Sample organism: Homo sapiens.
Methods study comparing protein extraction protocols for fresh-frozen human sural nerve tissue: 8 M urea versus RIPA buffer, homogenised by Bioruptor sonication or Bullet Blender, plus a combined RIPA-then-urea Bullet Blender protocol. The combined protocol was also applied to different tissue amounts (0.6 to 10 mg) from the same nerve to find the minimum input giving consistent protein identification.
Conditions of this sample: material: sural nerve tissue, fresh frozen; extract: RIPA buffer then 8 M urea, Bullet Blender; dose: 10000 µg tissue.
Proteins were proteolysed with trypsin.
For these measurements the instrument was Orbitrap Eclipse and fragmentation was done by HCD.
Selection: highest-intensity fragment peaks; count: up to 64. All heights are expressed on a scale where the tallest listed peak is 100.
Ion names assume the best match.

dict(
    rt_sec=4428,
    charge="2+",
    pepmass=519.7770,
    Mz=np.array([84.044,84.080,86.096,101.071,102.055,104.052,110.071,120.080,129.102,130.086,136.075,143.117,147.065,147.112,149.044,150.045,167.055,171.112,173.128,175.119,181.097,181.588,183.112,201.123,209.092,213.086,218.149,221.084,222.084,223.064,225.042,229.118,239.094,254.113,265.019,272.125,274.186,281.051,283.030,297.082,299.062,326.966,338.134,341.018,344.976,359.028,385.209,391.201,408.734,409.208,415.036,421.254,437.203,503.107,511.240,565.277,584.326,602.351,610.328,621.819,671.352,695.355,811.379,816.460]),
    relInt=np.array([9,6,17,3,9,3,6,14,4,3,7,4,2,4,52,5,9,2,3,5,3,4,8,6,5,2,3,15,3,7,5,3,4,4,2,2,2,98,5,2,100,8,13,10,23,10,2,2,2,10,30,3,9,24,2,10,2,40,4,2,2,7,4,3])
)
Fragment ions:
- y1 +K, 147.112
- y2 +A, 218.149
- y6, 602.351
- b2 +[-17.0265]-QP, 209.092
- b3 +E, 338.134
- b4 +V, 437.203
- y1-H2O, 129.102
- y1-NH3, 130.086
- y2-NH3, 201.123
- a1, 84.044
- a2, 181.097
- a4, 409.208
- immonium K-NH3, 84.080
- immonium L/I, 86.096
- immonium Q, 101.071
- immonium E, 102.055
Best hit: [-17.0265]-QPEVPSSLAK
Estimated confidence: 0.99
Modifications: cyclisation to pyroglutamate on the N-terminus
Elemental formula: C46H75N11O16
Calculated mass: 1037.5393 Da
Intensity explained: 22%
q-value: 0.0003
From protein: Protein Niban 1 (NIBAN1, Q9BZQ8)
Organism: Homo sapiens
Observed mass: 1037.539 Da